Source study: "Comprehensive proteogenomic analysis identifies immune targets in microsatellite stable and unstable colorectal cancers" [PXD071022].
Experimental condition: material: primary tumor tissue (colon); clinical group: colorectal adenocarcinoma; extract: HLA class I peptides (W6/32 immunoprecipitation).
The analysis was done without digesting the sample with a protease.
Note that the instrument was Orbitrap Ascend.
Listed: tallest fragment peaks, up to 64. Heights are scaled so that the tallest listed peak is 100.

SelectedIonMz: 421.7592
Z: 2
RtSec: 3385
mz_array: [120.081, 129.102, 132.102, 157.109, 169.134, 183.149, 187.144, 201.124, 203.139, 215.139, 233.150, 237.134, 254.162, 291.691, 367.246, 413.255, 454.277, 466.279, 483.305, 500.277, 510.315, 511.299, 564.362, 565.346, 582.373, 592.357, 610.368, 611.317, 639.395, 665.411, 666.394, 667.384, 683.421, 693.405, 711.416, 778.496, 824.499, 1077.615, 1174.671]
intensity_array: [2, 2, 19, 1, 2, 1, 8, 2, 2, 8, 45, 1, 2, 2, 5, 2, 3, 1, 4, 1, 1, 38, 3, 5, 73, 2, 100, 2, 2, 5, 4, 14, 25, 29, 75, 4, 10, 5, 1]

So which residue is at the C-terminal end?
It is leucine or isoleucine (L/I).

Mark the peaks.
{"y1+ +L": 132.10, "y2+ +T": 233.15, "b2+ +RP": 254.16, "b3+ +I": 367.25, "b4+ +S": 454.28, "b5+ +G": 511.30, "b6+ +V": 610.37, "b7+ +T": 711.42, "y2-H2O+": 215.14, "b2-NH3+": 237.13, "b6-H2O+": 592.36, "b7-H2O+": 693.41, "a5+": 483.31, "a6+": 582.37, "a7+": 683.42, "int(IS)": 201.12}

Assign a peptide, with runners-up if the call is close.
  RPISGVTL, probability 0.99

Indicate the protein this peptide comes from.
Sialic acid-binding Ig-like lectin 12 (SIGLEC12, Q96PQ1), residues 472 to 479.

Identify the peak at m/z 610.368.
m/z 610.368 corresponds to b6+, i.e. the first 6 residues (RPISGV), charge 1+.

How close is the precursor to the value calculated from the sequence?
The calculated m/z equals 421.7584; accordingly, the error equals +2.0 ppm.